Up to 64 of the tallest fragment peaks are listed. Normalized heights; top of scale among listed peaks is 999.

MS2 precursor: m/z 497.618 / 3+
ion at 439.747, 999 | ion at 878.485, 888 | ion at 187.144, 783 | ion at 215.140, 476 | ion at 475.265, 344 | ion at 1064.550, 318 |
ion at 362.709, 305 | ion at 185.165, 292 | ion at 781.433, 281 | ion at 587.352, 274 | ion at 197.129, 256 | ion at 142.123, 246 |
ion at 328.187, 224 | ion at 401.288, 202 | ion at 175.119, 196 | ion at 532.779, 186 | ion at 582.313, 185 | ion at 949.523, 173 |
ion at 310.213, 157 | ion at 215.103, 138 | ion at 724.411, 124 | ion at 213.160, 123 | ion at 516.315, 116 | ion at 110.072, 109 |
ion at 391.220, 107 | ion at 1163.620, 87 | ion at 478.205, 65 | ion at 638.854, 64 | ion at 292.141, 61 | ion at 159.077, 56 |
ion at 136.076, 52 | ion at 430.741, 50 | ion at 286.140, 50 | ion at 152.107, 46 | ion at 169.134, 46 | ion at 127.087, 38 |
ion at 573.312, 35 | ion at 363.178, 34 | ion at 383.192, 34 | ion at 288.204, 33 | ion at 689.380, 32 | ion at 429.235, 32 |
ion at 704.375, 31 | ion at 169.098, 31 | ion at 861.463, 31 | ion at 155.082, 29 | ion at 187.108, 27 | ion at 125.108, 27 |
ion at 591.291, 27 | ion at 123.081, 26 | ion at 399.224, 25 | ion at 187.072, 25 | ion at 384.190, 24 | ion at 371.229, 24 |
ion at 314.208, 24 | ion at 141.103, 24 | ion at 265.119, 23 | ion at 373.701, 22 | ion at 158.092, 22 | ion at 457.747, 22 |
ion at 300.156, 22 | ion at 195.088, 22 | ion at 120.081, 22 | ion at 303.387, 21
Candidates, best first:
1. ITLVDAPGHADLIR [very strong, 99%]
Modifications: none
Calculated mass: 1489.8253 Da
Share of listed intensity explained: 93%
Cleavages seen: 13 of 13
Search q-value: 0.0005
Observed mass: 1489.832 Da
Annotated peaks:
* 110.072 = Imm-H
* 127.087 = internal-PG-CO
* 141.103 = internal-AP-CO
* 155.082 = internal-PG
* 158.092 = y1-NH3
* 159.077 = internal-DA-CO
* 169.098 = internal-AP
* 175.119 = y1
* 185.165 = internal-LV-CO
* 187.072 = internal-DA
* 187.108 = internal-VD-CO
* 187.144 = a2
* 195.088 = internal-GH
* 197.129 = b2-H2O
* 213.160 = internal-LV
* 215.103 = internal-VD
* 215.140 = b2
* 286.140 = internal-VDA
* 288.204 = y2
* 292.141 = internal-PGH
* 300.156 = internal-ADL
* 310.213 = b3-H2O
* 314.208 = internal-TLV
* 328.187 = internal-LVD
* 362.709 = y6++
* 363.178 = internal-APGH
* 383.192 = internal-VDAP
* 391.220 = y7++
* 399.224 = internal-LVDA
* 401.288 = y3
* 429.235 = internal-TLVD
* 430.741 = y8-H2O++
* 439.747 = y8++
* 475.265 = y9++
* 478.205 = internal-PGHAD
* 516.315 = y4
* 532.779 = y10++
* 573.312 = y11-H2O++
* 582.313 = y11++
* 587.352 = y5
* 591.291 = internal-PGHADL
* 638.854 = y12++
* 689.380 = y13++
* 724.411 = y6
* 781.433 = y7
* 861.463 = y8-NH3
* 878.485 = y8
* 949.523 = y9
* 1064.550 = y10
* 1163.620 = y11

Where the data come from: Source species: Methanococcus maripaludis. Proteins were proteolysed with trypsin. Tandem mass spectra were obtained on Q Exactive by means of HCD fragmentation.